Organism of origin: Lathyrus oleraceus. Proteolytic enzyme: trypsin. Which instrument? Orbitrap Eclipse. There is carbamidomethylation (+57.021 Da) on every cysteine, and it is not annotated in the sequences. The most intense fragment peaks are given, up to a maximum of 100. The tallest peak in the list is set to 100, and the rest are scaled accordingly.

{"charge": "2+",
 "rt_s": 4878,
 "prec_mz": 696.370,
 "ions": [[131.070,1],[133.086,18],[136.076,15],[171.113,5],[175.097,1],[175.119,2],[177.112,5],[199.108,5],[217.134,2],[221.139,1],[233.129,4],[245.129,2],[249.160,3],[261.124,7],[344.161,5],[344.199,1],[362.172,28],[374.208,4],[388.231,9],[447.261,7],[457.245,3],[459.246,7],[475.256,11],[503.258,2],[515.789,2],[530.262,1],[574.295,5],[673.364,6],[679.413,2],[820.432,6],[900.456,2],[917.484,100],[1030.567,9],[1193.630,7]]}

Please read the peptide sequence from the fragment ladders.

Precursor: m/z 696.370; charge: 2+; neutral mass: 1390.725 Da.

y series, C-terminal residue first, counted from water plus a proton (19.018):
y1 175.119: +156.101 = R
y? 388.231: +213.112 = maybe G + R, or N + V; order not shown
y? 503.258: +115.027 = D
y? 574.295: +71.037 = A
y? 673.364: +99.069 = V
y? 820.432: +147.068 = F
y? 917.484: +97.052 = P
y? 1030.567: +113.083 = L/I
y? 1193.630: +163.063 = Y
Spacing between the final y ion and MH+: 198.10 = maybe P + T; order not shown

b series | from N-terminus | start H+ (1.007):
b2 199.108: +198.101 = maybe P + T; order not shown
b3 362.172: +163.064 = Y
b4 475.256: +113.084 = L/I

That gives {198.101}YLPFVAD{213.112}R; these steps do not settle the rest. L stands for leucine or isoleucine, which have the same mass.

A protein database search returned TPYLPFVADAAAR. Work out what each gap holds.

198.101 Da is TP, whose residues add up to 198.100.
213.112 Da is AAA, whose residues add up to 213.111.
Calculated mass 1390.725 Da; observed 1390.725 Da.

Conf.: firm
Marked peaks: 175.119 is y1 | 388.231 is y4 | 503.258 is y5 | 574.295 is y6 | 673.364 is y7 | 820.432 is y8 | 917.484 is y9 | 459.246 is y9^2 | 1030.567 is y10 | 515.789 is y10^2 | 1193.630 is y11 | 199.108 is b2 | 362.172 is b3 | 475.256 is b4 | 900.456 is y9-NH3 | 344.161 is b3-H2O | 457.245 is b4-H2O | 171.113 is a2 | 447.261 is a4 | 217.134 is internal PF-CO | 233.129 is internal PY-CO | 245.129 is internal PF | 261.124 is internal PY | 344.199 is internal PFV | 374.208 is internal PYL | 530.262 is internal PFVAD | 136.076 is imm Y